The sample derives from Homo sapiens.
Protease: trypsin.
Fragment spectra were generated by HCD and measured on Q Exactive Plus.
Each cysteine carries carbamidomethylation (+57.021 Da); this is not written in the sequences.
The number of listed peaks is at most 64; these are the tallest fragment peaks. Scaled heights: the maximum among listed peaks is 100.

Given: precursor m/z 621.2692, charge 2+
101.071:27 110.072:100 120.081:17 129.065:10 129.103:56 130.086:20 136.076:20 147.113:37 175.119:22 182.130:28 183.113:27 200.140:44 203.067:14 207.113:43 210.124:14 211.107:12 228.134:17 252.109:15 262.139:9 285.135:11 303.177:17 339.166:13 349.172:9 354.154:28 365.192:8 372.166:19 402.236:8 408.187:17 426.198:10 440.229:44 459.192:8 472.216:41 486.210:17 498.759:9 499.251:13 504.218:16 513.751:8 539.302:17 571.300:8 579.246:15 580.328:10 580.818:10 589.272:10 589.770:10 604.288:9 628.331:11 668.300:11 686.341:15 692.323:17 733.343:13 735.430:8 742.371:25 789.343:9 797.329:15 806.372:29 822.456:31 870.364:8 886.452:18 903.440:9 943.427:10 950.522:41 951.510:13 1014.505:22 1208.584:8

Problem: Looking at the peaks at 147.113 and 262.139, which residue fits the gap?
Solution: The gap amounts to 115.026; the matching residue is aspartate (D) at residue mass 115.027.

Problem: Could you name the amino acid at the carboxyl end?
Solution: That is lysine (K).

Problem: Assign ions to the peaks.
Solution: 147.11 y1 +K, 262.14 y2 +D, 349.17 y3 +S, 870.36 y7, 504.22 y8++ +H, 372.17 b3 +SFH, 486.21 b4 +N, 129.10 y1-H2O, 130.09 y1-NH3, 579.25 y5-CH4SO, 806.37 y7-CH4SO, 943.43 y8-CH4SO, 472.22 y8-CH4SO++, 354.15 b3-H2O, 207.11 a2, 589.27 parent-CH4SO++, 365.19 internal-HNL, 110.07 imm. H, 120.08 imm. F, 589.77 parent-CH4SO++ iso1

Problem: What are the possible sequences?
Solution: SFHNLM[+15.9949]M[+15.9949]SDK
Match confidence: 99%